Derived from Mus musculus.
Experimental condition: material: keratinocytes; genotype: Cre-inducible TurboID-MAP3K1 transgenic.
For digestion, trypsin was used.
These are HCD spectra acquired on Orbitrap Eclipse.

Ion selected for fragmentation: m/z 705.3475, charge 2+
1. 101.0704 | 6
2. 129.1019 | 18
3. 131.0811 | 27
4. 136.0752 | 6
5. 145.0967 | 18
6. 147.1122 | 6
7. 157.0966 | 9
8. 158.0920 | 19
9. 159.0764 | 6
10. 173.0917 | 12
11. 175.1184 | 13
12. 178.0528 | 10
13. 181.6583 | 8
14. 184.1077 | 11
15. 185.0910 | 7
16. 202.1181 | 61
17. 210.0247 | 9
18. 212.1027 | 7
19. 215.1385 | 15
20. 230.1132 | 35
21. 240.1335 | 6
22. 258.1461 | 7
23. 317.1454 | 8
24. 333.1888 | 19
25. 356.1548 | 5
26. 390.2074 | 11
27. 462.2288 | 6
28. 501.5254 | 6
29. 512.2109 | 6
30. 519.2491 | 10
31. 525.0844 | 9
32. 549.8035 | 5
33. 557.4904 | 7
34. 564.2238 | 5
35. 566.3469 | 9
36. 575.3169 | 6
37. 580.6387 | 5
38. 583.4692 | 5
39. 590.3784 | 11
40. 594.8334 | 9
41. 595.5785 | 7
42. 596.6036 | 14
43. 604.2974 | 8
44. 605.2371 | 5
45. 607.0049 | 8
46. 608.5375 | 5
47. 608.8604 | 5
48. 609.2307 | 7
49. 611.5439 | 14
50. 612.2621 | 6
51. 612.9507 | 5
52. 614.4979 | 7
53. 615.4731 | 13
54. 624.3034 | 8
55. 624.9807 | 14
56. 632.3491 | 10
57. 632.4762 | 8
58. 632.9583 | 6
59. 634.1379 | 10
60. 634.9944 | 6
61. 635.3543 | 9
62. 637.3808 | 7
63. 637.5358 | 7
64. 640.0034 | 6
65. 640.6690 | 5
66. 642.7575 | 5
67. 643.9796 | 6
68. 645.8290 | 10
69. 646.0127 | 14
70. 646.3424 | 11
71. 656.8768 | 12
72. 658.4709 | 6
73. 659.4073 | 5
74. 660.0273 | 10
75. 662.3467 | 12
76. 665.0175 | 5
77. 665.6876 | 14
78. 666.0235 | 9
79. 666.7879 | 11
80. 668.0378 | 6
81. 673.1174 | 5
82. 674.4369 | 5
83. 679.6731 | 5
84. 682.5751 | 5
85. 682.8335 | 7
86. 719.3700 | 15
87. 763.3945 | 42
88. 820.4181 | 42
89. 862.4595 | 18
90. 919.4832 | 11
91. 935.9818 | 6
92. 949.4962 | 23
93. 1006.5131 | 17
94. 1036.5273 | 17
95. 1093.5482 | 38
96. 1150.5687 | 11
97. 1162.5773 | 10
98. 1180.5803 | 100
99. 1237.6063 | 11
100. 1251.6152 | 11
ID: (cam)-TASGSSVTSLEGTR - favoured, 75%
Ions assigned:
131.0811: a1
158.0920: y1-NH3
159.0764: b1
175.1184: y1
202.1181: a2
212.1027: b2-H2O
230.1132: b2
317.1454: b3
333.1888: y3
356.1548: b4-H2O
462.2288: y4
575.3169: y5
662.3467: y6
763.3945: y7
862.4595: y8
949.4962: y9
1036.5273: y10
1093.5482: y11
1162.5773: y12-H2O
1180.5803: y12
1251.6152: y13